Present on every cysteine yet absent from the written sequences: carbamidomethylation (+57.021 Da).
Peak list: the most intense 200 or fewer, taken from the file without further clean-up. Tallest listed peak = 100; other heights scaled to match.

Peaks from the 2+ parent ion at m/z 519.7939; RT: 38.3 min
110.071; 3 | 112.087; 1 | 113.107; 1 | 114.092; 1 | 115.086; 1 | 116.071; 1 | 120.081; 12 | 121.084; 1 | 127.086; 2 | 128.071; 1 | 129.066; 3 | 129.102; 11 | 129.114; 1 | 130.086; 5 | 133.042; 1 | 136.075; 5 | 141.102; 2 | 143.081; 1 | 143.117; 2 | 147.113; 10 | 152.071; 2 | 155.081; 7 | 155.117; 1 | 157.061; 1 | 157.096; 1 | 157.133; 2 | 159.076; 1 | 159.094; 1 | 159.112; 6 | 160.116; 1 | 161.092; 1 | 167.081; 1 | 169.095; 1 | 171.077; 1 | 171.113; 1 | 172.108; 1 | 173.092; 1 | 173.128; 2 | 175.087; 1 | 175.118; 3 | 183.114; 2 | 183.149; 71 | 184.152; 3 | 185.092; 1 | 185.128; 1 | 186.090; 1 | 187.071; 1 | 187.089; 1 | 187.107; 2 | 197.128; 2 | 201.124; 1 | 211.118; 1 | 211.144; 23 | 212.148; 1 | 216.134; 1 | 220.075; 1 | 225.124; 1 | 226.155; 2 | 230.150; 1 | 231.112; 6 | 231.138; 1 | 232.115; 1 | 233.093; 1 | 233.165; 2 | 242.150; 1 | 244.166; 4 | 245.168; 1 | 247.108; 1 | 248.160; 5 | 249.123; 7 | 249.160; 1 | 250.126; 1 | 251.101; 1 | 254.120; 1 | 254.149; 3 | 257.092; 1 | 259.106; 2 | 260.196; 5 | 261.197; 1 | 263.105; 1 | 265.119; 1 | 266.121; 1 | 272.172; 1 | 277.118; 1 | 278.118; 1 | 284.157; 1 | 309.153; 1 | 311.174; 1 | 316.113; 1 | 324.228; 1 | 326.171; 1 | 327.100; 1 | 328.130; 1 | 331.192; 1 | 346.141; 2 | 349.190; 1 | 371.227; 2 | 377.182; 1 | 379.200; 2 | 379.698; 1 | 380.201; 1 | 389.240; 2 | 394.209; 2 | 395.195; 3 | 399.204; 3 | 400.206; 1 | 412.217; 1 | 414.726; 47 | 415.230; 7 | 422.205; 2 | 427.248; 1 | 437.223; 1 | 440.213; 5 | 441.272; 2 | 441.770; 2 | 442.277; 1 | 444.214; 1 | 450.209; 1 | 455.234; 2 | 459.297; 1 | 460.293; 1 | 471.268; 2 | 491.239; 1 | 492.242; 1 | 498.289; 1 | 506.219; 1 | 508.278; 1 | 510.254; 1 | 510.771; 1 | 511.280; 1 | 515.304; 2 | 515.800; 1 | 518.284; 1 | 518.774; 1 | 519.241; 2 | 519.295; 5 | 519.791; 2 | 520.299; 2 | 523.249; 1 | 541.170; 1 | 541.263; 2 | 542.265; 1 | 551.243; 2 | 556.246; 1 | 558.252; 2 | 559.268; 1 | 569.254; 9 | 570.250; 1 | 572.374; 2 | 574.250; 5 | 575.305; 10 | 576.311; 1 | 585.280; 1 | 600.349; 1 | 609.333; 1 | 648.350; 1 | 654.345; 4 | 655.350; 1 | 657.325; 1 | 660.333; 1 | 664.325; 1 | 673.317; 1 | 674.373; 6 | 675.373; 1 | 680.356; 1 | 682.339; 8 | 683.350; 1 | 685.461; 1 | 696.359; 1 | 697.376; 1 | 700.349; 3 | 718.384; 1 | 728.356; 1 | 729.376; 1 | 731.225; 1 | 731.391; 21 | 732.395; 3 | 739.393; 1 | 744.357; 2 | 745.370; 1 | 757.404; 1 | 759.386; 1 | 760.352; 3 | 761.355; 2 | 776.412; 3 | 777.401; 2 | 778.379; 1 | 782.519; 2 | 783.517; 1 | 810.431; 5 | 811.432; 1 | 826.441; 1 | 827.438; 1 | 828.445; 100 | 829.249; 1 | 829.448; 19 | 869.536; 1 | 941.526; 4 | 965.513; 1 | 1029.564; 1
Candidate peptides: {"PLPGVGEELK": "almost certain, 99%"}
PTMs: none; Monoisotopic mass: 1037.5757 Da; Error: -2.4 ppm; Bond coverage: 8 of 9; Protein: S-adenosylhomocysteine hydrolase-like protein 1 (AHCYL1, O43865); Position in protein: 8-17; Protein's organism: Homo sapiens
Labelled peaks: 127.086 PG-CO internal, 129.102 y1-H2O, 130.086 y1-NH3, 147.113 y1, 155.081 PG internal, 157.096 GV internal, 159.076 GE-CO internal, 183.149 a2, 184.152 a2 isotope, 187.071 GE internal, 211.144 b2, 212.148 b2 isotope, 254.149 PGV internal, 260.196 y2, 261.197 y2 isotope, 311.174 PGVG internal, 316.113 GEE internal, 371.227 y3-H2O, 389.240 y3, 414.726 y8++, 415.230 y8++ isotope, 440.213 PGVGE internal, 471.268 y9++, 511.280 precursor-NH3++, 519.791 precursor++, 569.254 PGVGEE internal, 575.305 y5, 576.311 y5 isotope, 674.373 y6, 675.373 y6 isotope, 731.391 y7, 732.395 y7 isotope, 810.431 y8-H2O, 811.432 y8-H2O isotope, 828.445 y8, 829.448 y8 isotope, 941.526 y9

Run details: Species listed for the study: Homo sapiens and Mus musculus. Recorded for this sample: strain: C57BL/6; material: cerebellum; genotype: Sacs knockout; extract: whole tissue lysate (8 M urea); method: Orbitrap Exploris 480. Proteins were subjected to digestion with trypsin. Fragmentation = HCD.